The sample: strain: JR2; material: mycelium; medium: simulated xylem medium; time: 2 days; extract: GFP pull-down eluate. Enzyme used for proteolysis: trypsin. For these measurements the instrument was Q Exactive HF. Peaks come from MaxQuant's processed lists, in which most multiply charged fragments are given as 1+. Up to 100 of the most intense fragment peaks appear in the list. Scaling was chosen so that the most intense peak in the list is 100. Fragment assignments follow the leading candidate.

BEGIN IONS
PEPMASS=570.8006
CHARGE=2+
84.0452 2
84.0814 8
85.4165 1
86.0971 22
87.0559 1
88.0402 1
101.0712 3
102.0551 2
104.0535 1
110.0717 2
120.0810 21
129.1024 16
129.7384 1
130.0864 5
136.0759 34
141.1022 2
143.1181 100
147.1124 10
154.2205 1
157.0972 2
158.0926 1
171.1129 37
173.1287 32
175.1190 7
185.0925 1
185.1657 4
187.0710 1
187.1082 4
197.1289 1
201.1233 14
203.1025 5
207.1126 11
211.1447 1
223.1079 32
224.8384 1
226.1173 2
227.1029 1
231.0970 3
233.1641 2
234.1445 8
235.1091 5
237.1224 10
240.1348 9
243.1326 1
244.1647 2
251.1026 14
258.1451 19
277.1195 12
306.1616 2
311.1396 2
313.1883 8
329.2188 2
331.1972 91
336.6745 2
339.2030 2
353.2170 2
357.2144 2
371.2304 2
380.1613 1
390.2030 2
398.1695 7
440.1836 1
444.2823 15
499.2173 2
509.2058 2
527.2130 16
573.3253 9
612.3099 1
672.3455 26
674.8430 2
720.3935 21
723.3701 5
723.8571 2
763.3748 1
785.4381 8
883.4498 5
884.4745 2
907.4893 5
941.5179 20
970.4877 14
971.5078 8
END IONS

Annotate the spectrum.
147.1124 y_1 +K
234.1445 y_2 +S
331.1972 y_3 +P
444.2823 y_4 +I
573.3253 y_5 +E
720.3935 y_6 +F
883.4498 y_7 +Y
970.4877 y_8 +S
171.1129 b_2 +AV
258.1451 b_3 +S
129.1024 y_1-H2O
130.0864 y_1-NH3
313.1883 y_3-H2O
240.1348 b_3-H2O
143.1181 a_2
157.0972 internal-PS-CO
185.0925 internal-PS
187.1082 internal-VS
211.1447 internal-IP
223.1079 internal-SY-CO
243.1326 internal-EI
251.1026 internal-SY
277.1195 internal-FE
311.1396 internal-YF
380.1613 internal-SYF-H2O
390.2030 internal-FEI
398.1695 internal-SYF
440.1836 internal-YFE
527.2130 internal-SYFE
84.0452 imm E-H2O
84.0814 imm K-NH3
86.0971 imm L/I
102.0551 imm E
120.0810 imm F
136.0759 imm Y

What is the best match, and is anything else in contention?
1. AVSYFEIPSK	99%

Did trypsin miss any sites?
No missed sites.